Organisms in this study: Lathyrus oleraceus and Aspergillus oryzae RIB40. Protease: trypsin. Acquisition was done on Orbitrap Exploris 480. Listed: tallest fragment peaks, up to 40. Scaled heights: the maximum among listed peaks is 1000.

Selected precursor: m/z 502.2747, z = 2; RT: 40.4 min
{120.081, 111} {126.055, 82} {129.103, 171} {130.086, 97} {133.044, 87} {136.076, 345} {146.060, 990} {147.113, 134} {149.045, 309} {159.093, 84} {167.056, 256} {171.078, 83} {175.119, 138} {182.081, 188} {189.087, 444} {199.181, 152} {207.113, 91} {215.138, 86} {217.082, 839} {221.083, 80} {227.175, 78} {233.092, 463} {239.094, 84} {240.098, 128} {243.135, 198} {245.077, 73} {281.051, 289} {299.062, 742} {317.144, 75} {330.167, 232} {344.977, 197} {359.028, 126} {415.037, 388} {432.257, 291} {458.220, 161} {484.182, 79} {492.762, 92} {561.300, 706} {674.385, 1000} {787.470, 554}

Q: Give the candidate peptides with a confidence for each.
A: SEILESVAR [0.99]

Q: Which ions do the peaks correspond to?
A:
175.119  y1
189.087  a2
217.082  b2
330.167  b3
432.257  y4
561.300  y5
674.385  y6
787.470  y7

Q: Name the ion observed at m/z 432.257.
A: m/z 432.257 is labelled y4, which refers to the last 4 residues (SVAR), charge 1+.

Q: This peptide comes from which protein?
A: DNA, SC003 (AO090003000638, Q2UKW9, Aspergillus oryzae), residues 726 to 734.